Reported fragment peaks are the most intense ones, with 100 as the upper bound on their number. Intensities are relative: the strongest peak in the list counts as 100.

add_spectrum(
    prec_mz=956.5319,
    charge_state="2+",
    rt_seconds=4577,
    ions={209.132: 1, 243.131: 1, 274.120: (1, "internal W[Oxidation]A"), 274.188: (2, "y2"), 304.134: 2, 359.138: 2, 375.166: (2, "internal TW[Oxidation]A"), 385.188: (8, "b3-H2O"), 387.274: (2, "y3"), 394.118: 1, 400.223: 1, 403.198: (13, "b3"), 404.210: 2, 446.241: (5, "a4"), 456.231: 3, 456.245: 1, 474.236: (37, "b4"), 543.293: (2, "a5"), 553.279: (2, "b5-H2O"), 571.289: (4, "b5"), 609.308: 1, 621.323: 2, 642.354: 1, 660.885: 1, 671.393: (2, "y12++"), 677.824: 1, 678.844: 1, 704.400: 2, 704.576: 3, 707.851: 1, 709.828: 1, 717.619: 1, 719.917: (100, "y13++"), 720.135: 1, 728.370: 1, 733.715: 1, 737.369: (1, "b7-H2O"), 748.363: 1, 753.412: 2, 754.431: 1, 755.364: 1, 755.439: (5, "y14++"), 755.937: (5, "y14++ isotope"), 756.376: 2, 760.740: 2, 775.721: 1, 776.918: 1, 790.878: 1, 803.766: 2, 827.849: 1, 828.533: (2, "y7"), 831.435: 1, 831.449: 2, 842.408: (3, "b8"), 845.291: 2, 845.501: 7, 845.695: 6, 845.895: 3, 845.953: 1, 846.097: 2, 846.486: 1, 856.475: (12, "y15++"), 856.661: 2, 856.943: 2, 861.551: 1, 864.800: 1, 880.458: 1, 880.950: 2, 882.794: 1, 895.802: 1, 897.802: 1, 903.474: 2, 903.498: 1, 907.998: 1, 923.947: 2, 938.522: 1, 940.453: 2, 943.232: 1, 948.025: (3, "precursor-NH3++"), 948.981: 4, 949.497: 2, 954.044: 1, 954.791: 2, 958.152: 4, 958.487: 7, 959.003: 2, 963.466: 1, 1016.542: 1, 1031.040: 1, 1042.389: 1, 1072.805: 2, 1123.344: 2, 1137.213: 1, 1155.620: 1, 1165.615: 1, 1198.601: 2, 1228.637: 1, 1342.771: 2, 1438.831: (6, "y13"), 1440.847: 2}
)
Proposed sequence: VTW[Oxidation]APPSSIELTNLLVR
Match confidence: 0.90
Modified residues: oxidation on W3 | Chemical formula: C87H142N22O26 | Calculated mass: 1911.0466 Da | Share of listed intensity explained: 61% | Bonds covered: 8 of 16 | Taxon: Bos taurus | Neutral mass: 1911.049 Da

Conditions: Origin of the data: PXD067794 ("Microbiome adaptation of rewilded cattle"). The sample comes from Bos taurus. The study examines the gut microbiome of a herd of rewilded cattle foraging on forest plants, grasses and seaweeds, using metagenomics, metaproteomics and plant DNA sequencing. Faecal samples from one collection period were analysed by metaproteomics to see which forages are digested and how microbial functions look. Sample details: material: feces; setting: rewilded free-ranging herd, forest and coastal foraging; extract: microbial cell protein, in-gel tryptic digest. Digestion was done with trypsin. Measurements were performed with timsTOF Pro as the instrument.